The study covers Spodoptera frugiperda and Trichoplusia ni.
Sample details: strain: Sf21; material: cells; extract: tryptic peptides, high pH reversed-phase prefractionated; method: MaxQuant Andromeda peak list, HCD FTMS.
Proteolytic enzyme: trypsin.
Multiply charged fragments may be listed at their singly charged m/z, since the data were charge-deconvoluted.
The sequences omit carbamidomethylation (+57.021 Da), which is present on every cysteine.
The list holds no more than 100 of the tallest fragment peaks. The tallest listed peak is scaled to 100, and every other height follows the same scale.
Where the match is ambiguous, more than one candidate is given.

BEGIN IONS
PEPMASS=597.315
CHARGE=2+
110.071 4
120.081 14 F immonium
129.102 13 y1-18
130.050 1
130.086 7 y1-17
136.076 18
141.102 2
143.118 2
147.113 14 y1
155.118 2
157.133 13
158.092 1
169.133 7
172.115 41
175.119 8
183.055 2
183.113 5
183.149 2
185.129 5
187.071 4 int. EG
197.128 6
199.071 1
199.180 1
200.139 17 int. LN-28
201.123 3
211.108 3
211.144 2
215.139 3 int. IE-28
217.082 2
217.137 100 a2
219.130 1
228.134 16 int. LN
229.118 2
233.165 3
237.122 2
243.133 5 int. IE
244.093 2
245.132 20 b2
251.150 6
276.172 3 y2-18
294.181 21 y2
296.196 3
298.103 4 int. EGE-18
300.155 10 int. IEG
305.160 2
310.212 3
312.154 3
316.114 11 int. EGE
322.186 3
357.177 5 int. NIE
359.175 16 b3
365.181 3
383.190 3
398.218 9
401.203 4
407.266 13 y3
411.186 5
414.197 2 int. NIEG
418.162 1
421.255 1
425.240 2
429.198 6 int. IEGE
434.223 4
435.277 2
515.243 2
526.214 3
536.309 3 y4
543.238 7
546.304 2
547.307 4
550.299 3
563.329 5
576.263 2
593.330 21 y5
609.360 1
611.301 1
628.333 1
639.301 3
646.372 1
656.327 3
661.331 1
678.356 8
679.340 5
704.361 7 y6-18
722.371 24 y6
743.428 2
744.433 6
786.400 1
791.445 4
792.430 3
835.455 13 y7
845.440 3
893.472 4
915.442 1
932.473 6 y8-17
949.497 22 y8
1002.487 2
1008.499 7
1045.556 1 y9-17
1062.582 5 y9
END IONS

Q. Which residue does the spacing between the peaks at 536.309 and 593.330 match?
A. gap=57.021; residue=glycine (G); residue mass=57.021

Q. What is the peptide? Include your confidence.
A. MLNIEGELFK - confident